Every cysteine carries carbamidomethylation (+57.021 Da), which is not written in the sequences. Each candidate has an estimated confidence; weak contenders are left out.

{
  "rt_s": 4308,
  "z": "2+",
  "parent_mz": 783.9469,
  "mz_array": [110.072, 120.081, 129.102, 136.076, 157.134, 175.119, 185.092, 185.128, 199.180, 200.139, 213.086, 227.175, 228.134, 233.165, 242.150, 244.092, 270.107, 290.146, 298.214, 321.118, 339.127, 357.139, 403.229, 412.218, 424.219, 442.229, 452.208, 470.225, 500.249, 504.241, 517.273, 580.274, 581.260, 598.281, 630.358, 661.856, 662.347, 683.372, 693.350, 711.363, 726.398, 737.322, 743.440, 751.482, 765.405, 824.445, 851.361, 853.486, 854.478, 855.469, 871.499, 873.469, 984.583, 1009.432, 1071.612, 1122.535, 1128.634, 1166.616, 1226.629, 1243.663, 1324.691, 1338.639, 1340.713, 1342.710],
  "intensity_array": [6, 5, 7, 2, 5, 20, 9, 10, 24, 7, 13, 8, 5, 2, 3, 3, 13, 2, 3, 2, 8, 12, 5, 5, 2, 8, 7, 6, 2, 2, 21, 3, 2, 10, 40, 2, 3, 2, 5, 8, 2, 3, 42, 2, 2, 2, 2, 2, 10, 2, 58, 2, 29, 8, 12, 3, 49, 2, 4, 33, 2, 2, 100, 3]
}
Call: ILPDGSLQIINLDR
Conf.: near certain
Other possibilities: nothing close
Modifications: none
Elemental formula: C69H119N19O22
Explained intensity: 80%
Bond coverage: 12 of 13
Protein: Papilin isoform X2 (LOC413021, A0A7M7GU10)
Residues: 2508-2521
Species: Apis mellifera
Observed mass: 1565.879 Da
Order taken from the database: none
Assignments:
| m/z | ion |
|---|---|
| 175.119 | y1 |
| 185.092 | int(PD-28) |
| 199.180 | a2 |
| 200.139 | int(IN-28) |
| 213.086 | int(PD) |
| 227.175 | b2 |
| 228.134 | int(IN) |
| 242.150 | int(LQ) |
| 270.107 | int(PDG) |
| 290.146 | y2 |
| 357.139 | int(PDGS) |
| 403.229 | y3 |
| 470.225 | int(PDGSL) |
| 500.249 | y4-17 |
| 517.273 | y4 |
| 598.281 | int(PDGSLQ) |
| 630.358 | y5 |
| 661.856 | y12-18^2 |
| 662.347 | y12-17^2 |
| 743.440 | y6 |
| 824.445 | b8 |
| 853.486 | y7-18 |
| 854.478 | y7-17 |
| 871.499 | y7 |
| 984.583 | y8 |
| 1071.612 | y9 |
| 1128.634 | y10 |
| 1226.629 | y11-17 |
| 1243.663 | y11 |
| 1340.713 | y12 |

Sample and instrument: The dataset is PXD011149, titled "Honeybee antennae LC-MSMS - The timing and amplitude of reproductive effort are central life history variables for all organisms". Taxon: Apis mellifera. Protease: trypsin. Spectra from Q Exactive.